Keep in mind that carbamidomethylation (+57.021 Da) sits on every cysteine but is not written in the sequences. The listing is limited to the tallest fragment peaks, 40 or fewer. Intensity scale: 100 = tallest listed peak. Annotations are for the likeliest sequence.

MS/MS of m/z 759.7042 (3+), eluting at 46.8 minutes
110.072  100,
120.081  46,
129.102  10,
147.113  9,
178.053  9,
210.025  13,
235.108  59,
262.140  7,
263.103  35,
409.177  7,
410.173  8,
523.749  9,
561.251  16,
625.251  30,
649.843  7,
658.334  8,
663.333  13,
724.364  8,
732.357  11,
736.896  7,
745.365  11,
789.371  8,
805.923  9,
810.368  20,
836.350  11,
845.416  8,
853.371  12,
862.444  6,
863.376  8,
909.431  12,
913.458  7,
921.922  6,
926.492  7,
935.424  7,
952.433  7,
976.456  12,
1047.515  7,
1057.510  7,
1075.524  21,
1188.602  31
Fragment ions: 110.07 imm H; 120.08 imm F; 129.10 y1-H2O; 147.11 y1; 235.11 a2; 262.14 y2; 263.10 b2; 409.18 y3; 410.17 b3; 561.25 y5-CH4SO; 625.25 b5; 663.33 b11 2+; 789.37 y7-CH4SO; 836.35 y7-NH3; 853.37 y7; 863.38 b7; 935.42 y8-NH3; 952.43 y8; 976.46 b8; 1057.51 b9-H2O; 1075.52 b9; 1188.60 b10
Proposed sequence: DFFTNHTLVLHVAR(cit)SEM(ox)DK (fairly confident, 90%)
Modified residues: citrullination on R14 and oxidation on M17; Chemical formula: C100H153N27O32S; Theoretical neutral mass: 2276.0896 Da; Mass error: +0.5 ppm; Explained intensity: 74%; Cleavages seen: 12 of 18; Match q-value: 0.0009

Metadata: The protein sample was treated with trypsin for digestion. Mass spectrometer Q Exactive, fragmentation HCD.